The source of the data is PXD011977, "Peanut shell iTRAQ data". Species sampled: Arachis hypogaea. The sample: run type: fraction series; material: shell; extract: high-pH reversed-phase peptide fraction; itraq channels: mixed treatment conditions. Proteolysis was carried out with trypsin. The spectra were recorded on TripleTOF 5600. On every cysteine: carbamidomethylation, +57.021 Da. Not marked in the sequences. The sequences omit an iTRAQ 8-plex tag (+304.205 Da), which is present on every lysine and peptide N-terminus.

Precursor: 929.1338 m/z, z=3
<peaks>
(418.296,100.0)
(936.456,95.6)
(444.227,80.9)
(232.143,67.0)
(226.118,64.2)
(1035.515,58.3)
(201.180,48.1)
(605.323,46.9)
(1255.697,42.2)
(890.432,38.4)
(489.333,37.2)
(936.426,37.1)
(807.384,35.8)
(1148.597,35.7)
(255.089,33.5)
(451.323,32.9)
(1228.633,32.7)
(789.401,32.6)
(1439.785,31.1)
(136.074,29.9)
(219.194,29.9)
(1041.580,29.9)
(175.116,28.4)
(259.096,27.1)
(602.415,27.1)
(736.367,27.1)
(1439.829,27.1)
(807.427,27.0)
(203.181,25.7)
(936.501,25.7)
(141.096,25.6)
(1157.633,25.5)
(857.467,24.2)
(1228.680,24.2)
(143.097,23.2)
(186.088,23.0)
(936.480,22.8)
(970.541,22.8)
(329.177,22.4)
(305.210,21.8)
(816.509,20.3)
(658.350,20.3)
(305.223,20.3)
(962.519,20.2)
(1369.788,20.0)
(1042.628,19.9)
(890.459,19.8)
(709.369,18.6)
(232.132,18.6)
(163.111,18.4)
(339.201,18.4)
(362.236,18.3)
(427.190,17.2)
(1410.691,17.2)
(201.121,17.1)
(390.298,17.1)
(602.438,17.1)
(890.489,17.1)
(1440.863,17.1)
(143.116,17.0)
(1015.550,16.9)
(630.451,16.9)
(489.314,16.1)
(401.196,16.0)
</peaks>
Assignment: GNEMAEVLM[Oxidation]DFPQLTMTLPDGR, 0.99
Chemical formula: C112[13C]7H193N30[15N]O39S3 | Monoisotopic mass: 2784.3439 Da | Matched intensity: 30% | Bonds covered: 14 of 21 | From protein: V-type proton ATPase catalytic subunit A (Ahy_A04g021649, A0A445DLJ6) | Stretches of unproven order: N2-E3, M9-F11, P12-L14, T17-L18, P19-D20
Labelled peaks:
<peaks>
(418.296,100.0) [?]
(936.456,95.6) [?]
(444.227,80.9) [y4]
(232.143,67.0) [y2]
(226.118,64.2) [?]
(1035.515,58.3) [b7]
(201.180,48.1) [?]
(605.323,46.9) [b3]
(1255.697,42.2) [?]
(890.432,38.4) [y8]
(489.333,37.2) [?]
(936.426,37.1) [b6]
(807.384,35.8) [b5]
(1148.597,35.7) [b8]
(255.089,33.5) [?]
(451.323,32.9) [?]
(1228.633,32.7) [y11]
(789.401,32.6) [y7]
(1439.785,31.1) [?]
(136.074,29.9) [?]
(219.194,29.9) [?]
(1041.580,29.9) [?]
(175.116,28.4) [y1]
(259.096,27.1) [?]
(602.415,27.1) [?]
(736.367,27.1) [b4]
(1439.829,27.1) [?]
(807.427,27.0) [?]
(203.181,25.7) [?]
(936.501,25.7) [?]
(141.096,25.6) [?]
(1157.633,25.5) [?]
(857.467,24.2) [?]
(1228.680,24.2) [?]
(143.097,23.2) [?]
(186.088,23.0) [?]
(936.480,22.8) [?]
(970.541,22.8) [?]
(329.177,22.4) [?]
(305.210,21.8) [?]
(816.509,20.3) [?]
(658.350,20.3) [y6]
(305.223,20.3) [?]
(962.519,20.2) [?]
(1369.788,20.0) [?]
(1042.628,19.9) [?]
(890.459,19.8) [?]
(709.369,18.6) [?]
(232.132,18.6) [?]
(163.111,18.4) [?]
(339.201,18.4) [?]
(362.236,18.3) [b1]
(427.190,17.2) [y4-NH3]
(1410.691,17.2) [?]
(201.121,17.1) [?]
(390.298,17.1) [?]
(602.438,17.1) [?]
(890.489,17.1) [?]
(1440.863,17.1) [?]
(143.116,17.0) [?]
(1015.550,16.9) [?]
(630.451,16.9) [?]
(489.314,16.1) [?]
(401.196,16.0) [?]
</peaks>